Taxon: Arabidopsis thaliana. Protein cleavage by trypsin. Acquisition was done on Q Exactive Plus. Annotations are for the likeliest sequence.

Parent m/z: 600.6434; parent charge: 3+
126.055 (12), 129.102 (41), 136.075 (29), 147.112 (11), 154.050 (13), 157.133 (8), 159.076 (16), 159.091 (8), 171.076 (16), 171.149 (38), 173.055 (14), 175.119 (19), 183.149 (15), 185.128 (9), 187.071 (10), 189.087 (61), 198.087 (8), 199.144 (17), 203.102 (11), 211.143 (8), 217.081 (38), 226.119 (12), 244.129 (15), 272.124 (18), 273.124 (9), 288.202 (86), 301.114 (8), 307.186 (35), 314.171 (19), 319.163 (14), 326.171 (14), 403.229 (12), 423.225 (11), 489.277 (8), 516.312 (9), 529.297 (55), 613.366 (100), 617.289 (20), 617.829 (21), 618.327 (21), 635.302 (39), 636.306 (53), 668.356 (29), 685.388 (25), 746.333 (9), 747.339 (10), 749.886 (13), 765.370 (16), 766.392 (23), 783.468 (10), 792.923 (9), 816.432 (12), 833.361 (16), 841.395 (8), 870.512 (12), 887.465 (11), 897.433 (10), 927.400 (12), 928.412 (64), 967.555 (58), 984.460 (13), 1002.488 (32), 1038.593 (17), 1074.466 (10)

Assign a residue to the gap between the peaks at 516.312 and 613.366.
Peak-to-peak difference 97.054; matches proline (P), residue mass 97.053.

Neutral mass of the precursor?
1798.908 Da, calculated as (m/z − 1.00728) × 3.

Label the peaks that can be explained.
175.119: y1+ +R
288.202: y2+ +L
403.229: y3+ +D
516.312: y4+ +I
613.366: y5+ +P
307.186: y5++
783.468: y7+ +GL
967.555: y9+ +PS
1038.593: y10+ +A
217.081: b2+ +SE
833.361: b8+
1074.466: b11+ +PSG
189.087: a2+
326.171: int PID

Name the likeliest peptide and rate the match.
SESSENKAPSGLPIDLR (confident)

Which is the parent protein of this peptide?
Enoyl-[acyl-carrier-protein] reductase [NADH], chloroplastic (MOD1, Q9SLA8), residues 77 to 93 (not unique: other genes encoding it, 1).

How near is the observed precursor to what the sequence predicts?
m/z (calc) = 600.6426; error = +1.3 ppm.